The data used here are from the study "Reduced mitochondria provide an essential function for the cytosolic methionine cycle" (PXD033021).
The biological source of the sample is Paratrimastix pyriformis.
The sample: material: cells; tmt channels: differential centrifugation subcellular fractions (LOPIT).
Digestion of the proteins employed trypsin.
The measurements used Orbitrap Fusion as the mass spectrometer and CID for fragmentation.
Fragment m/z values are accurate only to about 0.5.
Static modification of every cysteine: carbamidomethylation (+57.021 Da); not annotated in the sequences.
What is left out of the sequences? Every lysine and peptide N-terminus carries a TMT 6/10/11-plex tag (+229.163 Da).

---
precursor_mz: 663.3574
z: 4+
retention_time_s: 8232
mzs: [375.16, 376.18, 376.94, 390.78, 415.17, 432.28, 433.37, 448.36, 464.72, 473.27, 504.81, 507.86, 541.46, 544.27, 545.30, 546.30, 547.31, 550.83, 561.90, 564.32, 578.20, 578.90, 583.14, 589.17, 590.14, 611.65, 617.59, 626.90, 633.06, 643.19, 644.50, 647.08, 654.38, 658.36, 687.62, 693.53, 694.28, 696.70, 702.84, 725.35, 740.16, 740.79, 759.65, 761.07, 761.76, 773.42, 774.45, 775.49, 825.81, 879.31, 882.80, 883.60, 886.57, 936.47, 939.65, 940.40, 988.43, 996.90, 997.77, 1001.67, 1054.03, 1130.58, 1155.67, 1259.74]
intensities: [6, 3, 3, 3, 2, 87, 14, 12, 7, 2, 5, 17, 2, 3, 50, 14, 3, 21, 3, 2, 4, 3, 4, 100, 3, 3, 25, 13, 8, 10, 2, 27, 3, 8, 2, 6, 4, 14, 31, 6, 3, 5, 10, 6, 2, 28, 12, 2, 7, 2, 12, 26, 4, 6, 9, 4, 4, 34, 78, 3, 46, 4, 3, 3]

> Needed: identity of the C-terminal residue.
Arginine, symbol R.

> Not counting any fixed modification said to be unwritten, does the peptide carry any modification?
Nope.

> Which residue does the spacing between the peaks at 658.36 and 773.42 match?
With a residue mass of 115.03, aspartate (D) matches the gap of 115.06.

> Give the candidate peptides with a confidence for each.
TVNVHDLFHVEEDIDIIGVTR (very strong)

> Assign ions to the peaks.
375.16 [y3]; 390.78 [b5++]; 415.17 [y4-NH3]; 432.28 [y4]; 433.37 [y4 13C]; 448.36 [b6++]; 504.81 [b7++]; 507.86 [b11+++]; 544.27 [b3]; 545.30 [y5]; 546.30 [y5 13C]; 550.83 [b12+++]; 589.17 [b13+++]; 626.90 [b14+++]; 647.08 [b9++]; 658.36 [y6]; 696.70 [b10++ or b16-H2O+++]; 702.84 [b16+++]; 759.65 [b18+++]; 761.07 [b11++]; 773.42 [y7]; 774.45 [y7 13C]; 882.80 [b13++]; 886.57 [y8]; 939.65 [b14++]; 996.90 [b15++]; 1001.67 [y9]; 1054.03 [y18++ or b16++]; 1130.58 [y10]; 1155.67 [b8]; 1259.74 [y11]

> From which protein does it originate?
60S ribosomal protein L3 (PAPYR_9099, A0ABQ8UBZ4), residues 197 to 217.

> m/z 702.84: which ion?
m/z 702.84 is b16+++: the first 16 residues (TVNVHDLFHVEEDIDI), charge 3+.

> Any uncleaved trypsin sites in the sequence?
There are none.

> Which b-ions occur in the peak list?
b3, b5, b6, b7, b8, b9, b11, b12, b13, b14, b15, b16 and b18.